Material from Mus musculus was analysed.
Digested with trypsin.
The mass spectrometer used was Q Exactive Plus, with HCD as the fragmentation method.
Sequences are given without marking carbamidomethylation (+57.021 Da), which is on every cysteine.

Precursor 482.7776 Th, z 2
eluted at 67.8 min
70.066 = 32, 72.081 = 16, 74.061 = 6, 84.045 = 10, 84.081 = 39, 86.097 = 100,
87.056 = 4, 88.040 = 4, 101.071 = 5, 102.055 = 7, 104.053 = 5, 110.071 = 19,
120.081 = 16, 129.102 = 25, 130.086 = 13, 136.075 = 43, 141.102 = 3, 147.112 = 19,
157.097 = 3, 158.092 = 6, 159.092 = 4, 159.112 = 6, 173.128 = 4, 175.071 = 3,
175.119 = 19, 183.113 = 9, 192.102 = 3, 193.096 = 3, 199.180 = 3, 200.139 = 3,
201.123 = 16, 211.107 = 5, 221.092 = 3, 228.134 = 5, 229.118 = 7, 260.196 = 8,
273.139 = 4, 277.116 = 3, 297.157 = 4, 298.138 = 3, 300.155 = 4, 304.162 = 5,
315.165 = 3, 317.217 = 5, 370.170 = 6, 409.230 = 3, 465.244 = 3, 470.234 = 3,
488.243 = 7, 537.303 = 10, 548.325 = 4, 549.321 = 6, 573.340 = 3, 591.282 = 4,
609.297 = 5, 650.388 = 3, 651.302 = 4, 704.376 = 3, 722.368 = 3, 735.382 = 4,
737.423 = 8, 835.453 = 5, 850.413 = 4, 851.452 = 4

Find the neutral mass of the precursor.
It is 963.541 Da, since (m/z − 1.00728) × 2 gives that value.

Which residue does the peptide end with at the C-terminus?
The residue is lysine (K).

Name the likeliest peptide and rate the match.
  LNSLGYGIK | 99%

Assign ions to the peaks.
147.11 -> y1 +K, 260.20 -> y2 +I, 317.22 -> y3 +G, 537.30 -> y5 +GY, 650.39 -> y6 +L, 737.42 -> y7 +S, 851.45 -> y8 +N, 228.13 -> b2 +LN, 315.17 -> b3 +S, 129.10 -> y1-H2O, 130.09 -> y1-NH3, 211.11 -> b2-NH3, 297.16 -> b3-H2O, 298.14 -> b3-NH3, 200.14 -> a2, 84.08 -> Imm-K-NH3, 86.10 -> Imm-L/I, 87.06 -> Imm-N, 136.08 -> Imm-Y